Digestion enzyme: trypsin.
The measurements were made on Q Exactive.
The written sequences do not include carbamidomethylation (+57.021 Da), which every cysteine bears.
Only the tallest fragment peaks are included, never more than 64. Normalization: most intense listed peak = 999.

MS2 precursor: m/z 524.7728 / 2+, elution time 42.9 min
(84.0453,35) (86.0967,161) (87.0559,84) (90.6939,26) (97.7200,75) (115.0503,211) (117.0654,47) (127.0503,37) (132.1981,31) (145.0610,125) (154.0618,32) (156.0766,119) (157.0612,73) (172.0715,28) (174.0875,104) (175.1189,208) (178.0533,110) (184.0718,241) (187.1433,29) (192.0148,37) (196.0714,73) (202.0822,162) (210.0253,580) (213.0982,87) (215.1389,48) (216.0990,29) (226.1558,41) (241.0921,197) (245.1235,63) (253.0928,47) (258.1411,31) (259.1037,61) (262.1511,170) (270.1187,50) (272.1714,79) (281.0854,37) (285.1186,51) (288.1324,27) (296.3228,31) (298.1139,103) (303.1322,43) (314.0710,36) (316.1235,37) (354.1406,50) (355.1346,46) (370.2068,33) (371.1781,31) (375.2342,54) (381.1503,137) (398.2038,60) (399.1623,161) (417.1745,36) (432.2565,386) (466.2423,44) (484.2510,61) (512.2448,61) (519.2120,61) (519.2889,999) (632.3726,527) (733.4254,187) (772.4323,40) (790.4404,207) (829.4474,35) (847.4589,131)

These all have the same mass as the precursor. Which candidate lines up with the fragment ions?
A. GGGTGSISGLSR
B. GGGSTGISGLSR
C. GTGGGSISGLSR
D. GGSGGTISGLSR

D

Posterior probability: 0.99
Identified fragments: 519.29 is y5, 632.37 is y6, 432.26 is y4, 184.07 is b3-H2O, 115.05 is b2, 175.12 is y1, 790.44 is y8, 241.09 is b4-H2O, 733.43 is y7, 262.15 is y2, 202.08 is b3, 399.16 is b6-H2O, 86.10 is imm. L/I, 847.46 is y9, 145.06 is int GS, 174.09 is a3, 298.11 is b5-H2O, 87.06 is a2, 245.12 is y2-NH3, 259.10 is b4, 512.24 is b7-H2O, 375.23 is y3, 215.14 is int TI, 117.07 is int GS-CO, 303.13 is int SGGT, 772.43 is y8-H2O, 316.12 is b5, 127.05 is int GS-H2O, 417.17 is b6, 829.45 is y9-H2O, 187.14 is int TI-CO, 216.10 is int GGT, 288.13 is a5